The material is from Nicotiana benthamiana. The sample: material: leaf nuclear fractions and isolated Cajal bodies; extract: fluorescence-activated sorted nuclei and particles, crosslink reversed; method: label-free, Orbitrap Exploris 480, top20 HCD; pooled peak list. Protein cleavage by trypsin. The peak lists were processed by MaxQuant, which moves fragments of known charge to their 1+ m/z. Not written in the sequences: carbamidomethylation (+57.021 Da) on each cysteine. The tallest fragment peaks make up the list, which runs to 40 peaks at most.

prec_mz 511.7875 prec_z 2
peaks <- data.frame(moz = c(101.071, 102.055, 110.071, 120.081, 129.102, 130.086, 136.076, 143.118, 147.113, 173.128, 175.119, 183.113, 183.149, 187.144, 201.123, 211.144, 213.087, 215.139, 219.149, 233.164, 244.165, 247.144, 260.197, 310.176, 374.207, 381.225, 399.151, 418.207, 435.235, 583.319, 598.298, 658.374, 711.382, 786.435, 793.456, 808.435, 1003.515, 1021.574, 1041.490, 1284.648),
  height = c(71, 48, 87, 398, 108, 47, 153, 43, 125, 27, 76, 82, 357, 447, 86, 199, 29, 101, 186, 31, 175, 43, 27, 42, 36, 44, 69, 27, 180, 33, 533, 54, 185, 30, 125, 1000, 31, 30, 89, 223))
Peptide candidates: {"TLPIYPYR": "99%"}
Modifications: none
Elemental formula: C50H75N11O12
Error: +0.8 ppm
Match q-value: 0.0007
Measured neutral mass: 1021.560 Da
Order not shown by the fragments: T1-L2, P6-Y7
Fragment assignments: {"y6": 808.44, "y4": 598.30, "a2": 187.14, "int(LP-28)": 183.15, "int(LP)": 211.14, "y5": 711.38, "y3": 435.24, "Imm-Y": 136.08, "b2": 215.14, "y1": 175.12, "int(PIY)": 374.21, "y3-17": 418.21}